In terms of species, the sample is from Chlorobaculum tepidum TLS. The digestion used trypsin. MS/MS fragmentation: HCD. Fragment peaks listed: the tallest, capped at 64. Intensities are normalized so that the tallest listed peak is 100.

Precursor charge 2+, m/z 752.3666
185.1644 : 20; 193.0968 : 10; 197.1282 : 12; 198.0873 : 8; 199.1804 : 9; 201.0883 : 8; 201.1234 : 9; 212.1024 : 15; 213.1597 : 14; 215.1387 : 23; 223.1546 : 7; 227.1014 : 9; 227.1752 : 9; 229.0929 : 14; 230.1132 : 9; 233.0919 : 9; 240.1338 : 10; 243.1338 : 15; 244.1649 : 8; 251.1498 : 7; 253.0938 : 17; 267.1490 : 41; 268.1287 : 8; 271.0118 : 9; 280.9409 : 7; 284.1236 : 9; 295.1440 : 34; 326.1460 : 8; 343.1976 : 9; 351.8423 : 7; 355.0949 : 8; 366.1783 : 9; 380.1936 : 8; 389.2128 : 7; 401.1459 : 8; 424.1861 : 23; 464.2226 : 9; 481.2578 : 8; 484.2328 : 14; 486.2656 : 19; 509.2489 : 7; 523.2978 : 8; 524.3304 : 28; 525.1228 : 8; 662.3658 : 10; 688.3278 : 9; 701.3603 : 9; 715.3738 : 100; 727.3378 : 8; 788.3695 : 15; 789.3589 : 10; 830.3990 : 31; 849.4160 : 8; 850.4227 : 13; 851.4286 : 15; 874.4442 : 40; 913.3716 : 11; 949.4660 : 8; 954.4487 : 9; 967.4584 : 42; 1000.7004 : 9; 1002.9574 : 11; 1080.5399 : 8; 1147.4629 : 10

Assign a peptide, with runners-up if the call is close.
FFEIHDPTQVDR
ID confidence: 99%

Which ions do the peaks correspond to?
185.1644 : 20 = ?; 193.0968 : 10 = ?; 197.1282 : 12 = ?; 198.0873 : 8 = ?; 199.1804 : 9 = ?; 201.0883 : 8 = ?; 201.1234 : 9 = ?; 212.1024 : 15 = ?; 213.1597 : 14 = ?; 215.1387 : 23 = ?; 223.1546 : 7 = ?; 227.1014 : 9 = ?; 227.1752 : 9 = ?; 229.0929 : 14 = ?; 230.1132 : 9 = ?; 233.0919 : 9 = ?; 240.1338 : 10 = ?; 243.1338 : 15 = ?; 244.1649 : 8 = ?; 251.1498 : 7 = ?; 253.0938 : 17 = ?; 267.1490 : 41 = a2; 268.1287 : 8 = ?; 271.0118 : 9 = ?; 280.9409 : 7 = ?; 284.1236 : 9 = ?; 295.1440 : 34 = b2; 326.1460 : 8 = ?; 343.1976 : 9 = ?; 351.8423 : 7 = ?; 355.0949 : 8 = ?; 366.1783 : 9 = int. IHD; 380.1936 : 8 = int. EIH; 389.2128 : 7 = y3; 401.1459 : 8 = ?; 424.1861 : 23 = b3; 464.2226 : 9 = ?; 481.2578 : 8 = ?; 484.2328 : 14 = y8(2+); 486.2656 : 19 = ?; 509.2489 : 7 = ?; 523.2978 : 8 = ?; 524.3304 : 28 = ?; 525.1228 : 8 = ?; 662.3658 : 10 = ?; 688.3278 : 9 = ?; 701.3603 : 9 = ?; 715.3738 : 100 = y6; 727.3378 : 8 = ?; 788.3695 : 15 = ?; 789.3589 : 10 = b6; 830.3990 : 31 = y7; 849.4160 : 8 = ?; 850.4227 : 13 = ?; 851.4286 : 15 = ?; 874.4442 : 40 = ?; 913.3716 : 11 = ?; 949.4660 : 8 = ?; 954.4487 : 9 = ?; 967.4584 : 42 = y8; 1000.7004 : 9 = ?; 1002.9574 : 11 = ?; 1080.5399 : 8 = y9; 1147.4629 : 10 = ?

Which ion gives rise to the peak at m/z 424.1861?
That peak, m/z 424.1861, is b3: the first 3 residues (FFE), charge 1+.

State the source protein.
Peptide methionine sulfoxide reductase MsrA (msrA, Q8KCX9), residues 198 to 209.

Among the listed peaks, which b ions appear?
b2, b3 and b6.

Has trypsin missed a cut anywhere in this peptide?
Zero missed sites.